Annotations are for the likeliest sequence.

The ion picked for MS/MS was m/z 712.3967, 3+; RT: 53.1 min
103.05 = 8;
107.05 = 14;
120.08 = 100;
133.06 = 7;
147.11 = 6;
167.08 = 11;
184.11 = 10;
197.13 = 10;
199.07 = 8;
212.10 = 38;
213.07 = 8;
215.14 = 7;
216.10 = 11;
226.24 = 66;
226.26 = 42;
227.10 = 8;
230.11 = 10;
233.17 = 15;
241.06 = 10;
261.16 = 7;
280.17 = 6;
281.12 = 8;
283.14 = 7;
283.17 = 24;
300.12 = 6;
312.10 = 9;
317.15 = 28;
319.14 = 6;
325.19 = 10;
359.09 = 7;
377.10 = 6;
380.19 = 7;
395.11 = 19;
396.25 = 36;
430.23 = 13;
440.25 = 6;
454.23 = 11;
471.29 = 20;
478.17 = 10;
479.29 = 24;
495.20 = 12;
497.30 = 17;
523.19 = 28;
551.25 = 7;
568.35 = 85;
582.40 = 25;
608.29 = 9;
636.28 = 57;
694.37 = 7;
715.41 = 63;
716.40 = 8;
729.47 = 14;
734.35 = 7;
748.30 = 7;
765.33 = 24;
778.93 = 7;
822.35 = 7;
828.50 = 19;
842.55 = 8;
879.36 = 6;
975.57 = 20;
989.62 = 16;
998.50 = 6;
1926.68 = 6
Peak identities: 147.11 is y1, 582.40 is y5, 729.47 is y6, 842.55 is y7, 989.62 is y8, 241.06 is b2, 312.10 is b3, 523.19 is b5, 636.28 is b6, 213.07 is a2, 495.20 is a5, 608.29 is a6, 212.10 is internal GGP, 283.14 is internal APN, 325.19 is internal PNL, 380.19 is internal PAPN, 120.08 is imm(F)
Matches:
- C[Pyro-carbamidomethyl]PAPNLLGGPSVFIFPPKIK, 40%
Neutral mass: 2134.168 Da

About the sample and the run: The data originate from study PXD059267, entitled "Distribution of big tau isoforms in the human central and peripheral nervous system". Sample species: Homo sapiens. The proteins were cleaved with trypsin. Instrument = Orbitrap Exploris 480; fragmentation = HCD.